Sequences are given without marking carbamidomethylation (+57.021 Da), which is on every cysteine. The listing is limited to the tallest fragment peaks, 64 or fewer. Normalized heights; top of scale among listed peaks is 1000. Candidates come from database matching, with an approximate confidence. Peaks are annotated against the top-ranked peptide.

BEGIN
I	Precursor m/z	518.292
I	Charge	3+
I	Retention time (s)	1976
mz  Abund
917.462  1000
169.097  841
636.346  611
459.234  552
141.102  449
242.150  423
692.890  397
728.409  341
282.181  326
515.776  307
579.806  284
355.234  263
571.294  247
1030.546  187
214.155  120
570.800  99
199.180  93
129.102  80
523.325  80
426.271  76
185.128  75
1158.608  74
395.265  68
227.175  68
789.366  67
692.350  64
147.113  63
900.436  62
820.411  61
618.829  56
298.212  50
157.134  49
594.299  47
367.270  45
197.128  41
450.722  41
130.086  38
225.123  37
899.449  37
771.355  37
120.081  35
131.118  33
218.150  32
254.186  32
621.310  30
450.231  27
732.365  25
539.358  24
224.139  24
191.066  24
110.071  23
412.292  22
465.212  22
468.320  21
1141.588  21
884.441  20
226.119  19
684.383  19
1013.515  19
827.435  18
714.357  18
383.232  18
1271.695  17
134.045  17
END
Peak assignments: 129.102 = y1-H2O; 130.086 = y1-NH3; 141.102 = a2; 147.113 = y1; 157.134 = internal AI-CO; 169.097 = b2; 185.128 = internal AI; 199.180 = internal IL-CO; 214.155 = internal LQ-CO; 218.150 = y2; 226.119 = internal PQ; 227.175 = internal IL; 242.150 = internal LQ; 254.186 = a3; 282.181 = b3; 298.212 = internal AIL; 355.234 = internal ILQ; 367.270 = a4; 395.265 = b4; 426.271 = internal AILQ; 450.231 = y8-H2O^2+; 450.722 = y8-NH3^2+; 459.234 = y8^2+; 465.212 = y4; 468.320 = internal ILQL; 515.776 = y9^2+; 523.325 = b5; 570.800 = y10-H2O^2+; 571.294 = y10-NH3^2+; 579.806 = y10^2+; 621.310 = y5; 636.346 = y11^2+; 684.383 = y12-NH3^2+; 692.350 = y6; 692.890 = y12^2+; 728.409 = y13^2+; 820.411 = y7; 899.449 = y8-H2O; 900.436 = y8-NH3; 917.462 = y8; 1013.515 = y9-NH3; 1030.546 = y9; 1141.588 = y10-NH3; 1158.608 = y10; 1271.695 = y11
Best candidate: PAILQLPQARSCAK
Confidence: 0.99
PTMs: only the fixed ones
Calculated monoisotopic mass: 1551.8555 Da
Matched intensity: 93%
Backbone bonds with an ion: 12 of 13
Measured neutral mass: 1551.854 Da

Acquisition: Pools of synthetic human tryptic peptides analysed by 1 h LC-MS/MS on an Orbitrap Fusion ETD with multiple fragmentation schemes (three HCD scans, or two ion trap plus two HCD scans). Sample details: run type: standard. Fragmentation was done with HCD. Origin: chemical peptide synthesis.